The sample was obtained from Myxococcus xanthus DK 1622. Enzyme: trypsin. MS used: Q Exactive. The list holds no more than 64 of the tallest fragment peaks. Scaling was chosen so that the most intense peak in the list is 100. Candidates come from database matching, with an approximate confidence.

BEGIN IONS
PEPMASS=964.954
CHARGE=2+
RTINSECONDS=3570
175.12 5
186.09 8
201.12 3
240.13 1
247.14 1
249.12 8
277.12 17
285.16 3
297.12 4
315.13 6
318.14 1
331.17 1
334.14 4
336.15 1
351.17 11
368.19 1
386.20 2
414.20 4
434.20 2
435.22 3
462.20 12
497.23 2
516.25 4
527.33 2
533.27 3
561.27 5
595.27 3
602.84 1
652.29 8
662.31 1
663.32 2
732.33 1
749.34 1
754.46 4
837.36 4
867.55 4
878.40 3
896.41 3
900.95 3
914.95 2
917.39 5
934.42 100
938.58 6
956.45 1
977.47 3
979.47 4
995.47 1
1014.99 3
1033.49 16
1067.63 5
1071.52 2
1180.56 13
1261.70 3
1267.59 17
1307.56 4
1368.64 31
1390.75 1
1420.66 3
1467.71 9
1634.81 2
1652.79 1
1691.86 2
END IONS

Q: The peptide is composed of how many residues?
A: The peptide has 17 residues.

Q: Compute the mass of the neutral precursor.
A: In daltons, 1927.893, from (m/z − 1.00728) × 2.

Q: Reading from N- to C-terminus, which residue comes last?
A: Arginine (R).

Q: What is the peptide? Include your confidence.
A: {"FEGQVTSFVPGQGPC(cam)YR": 0.99}

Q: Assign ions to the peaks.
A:
  934.42 y8+
  1368.64 y12+
  1267.59 y11+
  277.12 b2+
  1033.49 y9+
  1180.56 y10+
  462.20 b4+
  1467.71 y13+
  652.29 y5+
  249.12 a2+
  186.09 internal GQ
  315.13 internal EGQ
  175.12 y1+
  561.27 b5+
  917.39 y8-NH3+
  334.14 b3+
  414.20 internal EGQV
  297.12 internal EGQ-H2O
  837.36 y7+
  896.41 b8+
  201.12 internal VT
  285.16 internal GQV
  533.27 a5+
  595.27 y4+
  878.40 b8-H2O+
  977.47 b9-H2O+
  435.22 internal VTSF
  386.20 internal GQVT
  434.20 a4+
  995.47 b9+
  732.33 b7-NH3+
  336.15 internal TSF
  318.14 internal TSF-H2O
  749.34 b7+
  1652.79 y15+
  662.31 b6+
  247.14 internal FV

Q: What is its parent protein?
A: Molybdopterin-synthase adenylyltransferase (MXAN_2588, Q1D966), residues 287 to 303.